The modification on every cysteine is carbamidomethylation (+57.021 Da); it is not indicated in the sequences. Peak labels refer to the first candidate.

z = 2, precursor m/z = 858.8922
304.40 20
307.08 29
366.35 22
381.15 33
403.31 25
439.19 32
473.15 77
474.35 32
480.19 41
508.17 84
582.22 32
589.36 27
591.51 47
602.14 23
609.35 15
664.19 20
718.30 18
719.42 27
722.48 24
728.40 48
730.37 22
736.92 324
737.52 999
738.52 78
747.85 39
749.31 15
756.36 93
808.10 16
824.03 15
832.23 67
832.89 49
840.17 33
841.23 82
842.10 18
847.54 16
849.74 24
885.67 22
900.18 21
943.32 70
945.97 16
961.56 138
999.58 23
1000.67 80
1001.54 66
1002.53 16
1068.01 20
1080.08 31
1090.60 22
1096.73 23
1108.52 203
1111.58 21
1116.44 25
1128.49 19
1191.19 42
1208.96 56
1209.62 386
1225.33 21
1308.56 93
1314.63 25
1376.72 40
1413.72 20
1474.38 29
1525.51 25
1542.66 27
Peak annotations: y3+ +VER at 403.31, y5+ +DA at 589.36, y6+ +E at 718.30, y7+ +N at 832.23, y8+ +E at 961.56, y9+ +F at 1108.52, y10+ +T at 1209.62, y11+ +V at 1308.56, b5+ at 508.17, b6+ +T at 609.35, b7+ +F at 756.36, b9+ +EN at 999.58, b10+ +E at 1128.49, b12+ +DA at 1314.63, b13+ +V at 1413.72, b14+ +E at 1542.66, y8-H2O+ at 943.32, y9-H2O+ at 1090.60, b10-NH3+ at 1111.58, b14-NH3+ at 1525.51, a4+ at 381.15, a5+ at 480.19
Possible peptides:
- GFGFVTFENEDAVER (almost certain)
Modified residues: none | Molecular formula: C77H109N19O26 | Calculated mass: 1715.7791 Da | Precursor error: -5.4 ppm | Explained intensity: 36% | Bonds covered: 10 of 14 | Neutral mass: 1715.770 Da | Order not fixed by the main ion series: G1-F4, D11-A12

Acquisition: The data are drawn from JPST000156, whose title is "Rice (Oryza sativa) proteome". Species: Oryza sativa. Experimental condition: material: undifferentiated cultured cells; extract: tryptic digest; fraction: IEF fraction 1. Digestion: trypsin. Recorded on LTQ Orbitrap. Expect fragment mass errors of up to 0.5 m/z.